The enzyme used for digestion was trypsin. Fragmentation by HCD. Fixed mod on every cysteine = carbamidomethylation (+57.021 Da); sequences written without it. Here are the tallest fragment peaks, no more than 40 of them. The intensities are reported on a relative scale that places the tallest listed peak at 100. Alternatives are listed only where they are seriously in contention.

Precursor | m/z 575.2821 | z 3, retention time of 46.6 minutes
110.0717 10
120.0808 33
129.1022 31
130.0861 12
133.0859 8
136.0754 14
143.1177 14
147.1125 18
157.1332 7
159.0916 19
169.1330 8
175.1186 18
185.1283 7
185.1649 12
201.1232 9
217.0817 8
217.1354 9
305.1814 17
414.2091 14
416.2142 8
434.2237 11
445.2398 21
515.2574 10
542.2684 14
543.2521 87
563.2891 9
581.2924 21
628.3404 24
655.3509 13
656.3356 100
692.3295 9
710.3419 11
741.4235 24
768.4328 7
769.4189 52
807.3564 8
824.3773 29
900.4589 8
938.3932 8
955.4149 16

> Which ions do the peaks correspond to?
{"y1 +K": 147.1125, "y3 +SA": 305.1814, "y4 +E": 434.2237, "y5 +F": 581.2924, "y7 +NE": 824.3773, "y8 +M": 955.4149, "b4": 414.2091, "b5 +Q(deam)": 543.2521, "b6 +L": 656.3356, "b7 +L": 769.4189, "b8 +M": 900.4589, "y1-H2O": 129.1022, "y1-NH3": 130.0861, "y2-NH3": 201.1232, "y4-H2O": 416.2142, "y6-H2O": 692.3295, "y7-NH3": 807.3564, "y8-NH3": 938.3932, "a5": 515.2574, "a6": 628.3404, "a7": 741.4235, "internal ES": 217.0817, "imm(F)": 120.0808}

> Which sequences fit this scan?
RGEAQ(deam)LLMNEFESAK
Conf.: secure